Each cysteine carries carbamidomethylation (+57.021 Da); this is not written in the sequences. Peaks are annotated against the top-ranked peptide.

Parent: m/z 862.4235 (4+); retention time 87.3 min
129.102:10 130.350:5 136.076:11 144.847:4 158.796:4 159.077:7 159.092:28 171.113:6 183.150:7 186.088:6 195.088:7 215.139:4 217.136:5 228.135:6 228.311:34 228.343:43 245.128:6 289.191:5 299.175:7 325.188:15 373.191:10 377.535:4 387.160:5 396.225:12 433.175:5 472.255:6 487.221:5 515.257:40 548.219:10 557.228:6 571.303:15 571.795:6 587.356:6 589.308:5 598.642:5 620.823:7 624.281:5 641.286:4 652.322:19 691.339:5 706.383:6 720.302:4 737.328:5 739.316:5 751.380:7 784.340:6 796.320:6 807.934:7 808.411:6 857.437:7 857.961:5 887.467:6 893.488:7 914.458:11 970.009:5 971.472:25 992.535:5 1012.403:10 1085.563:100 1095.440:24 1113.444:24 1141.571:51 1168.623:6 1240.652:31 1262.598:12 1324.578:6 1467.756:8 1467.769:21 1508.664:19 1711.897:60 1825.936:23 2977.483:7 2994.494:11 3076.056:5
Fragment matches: y16 (1711.90) | y10 (1141.57) | y4 (515.26) | y11 (1240.65) | y8 (971.47) | b11 (1113.44) | b11-H2O (1095.44) | y17 (1825.94) | y14 (1467.77) | b15 (1508.66) | y5 (652.32) | int. PIN (325.19) | y16 3+ (571.30) | int. PINA (396.23) | y7 (914.46) | imm Y (136.08) | b11-H2O 2+ (548.22) | int. PFGA (373.19) | b10 (1012.40) | y6 (751.38) | b2 (195.09) | y15 2+ (807.93) | y11 2+ (620.82) | int. IN (228.14) | int. NA (186.09) | int. PF (245.13) | int. LNPF (472.26) | b11 2+ (557.23) | int. AV (171.11) | b8 (796.32) | int. PF-CO (217.14) | b6 (624.28) | y18 2+ (970.01) | b9-H2O 2+ (433.18)
Candidate: GHATQEDGSETPINALNPFGAVVGLGYVHPENR
Estimated confidence: high
Chemical formula: C150H228N44O50
Calculated monoisotopic mass: 3445.6651 Da
Error: -0.1 ppm
Bond coverage: 17 of 32
Organism: Kingella kingae
Measured neutral mass: 3445.665 Da

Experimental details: Taxon: Kingella kingae PYKK081. Experimental condition: strain: KK03; genotype: wild type; material: purified type IV pili; medium: chocolate agar. Digestion was done with trypsin. Data acquired on Orbitrap Exploris 480.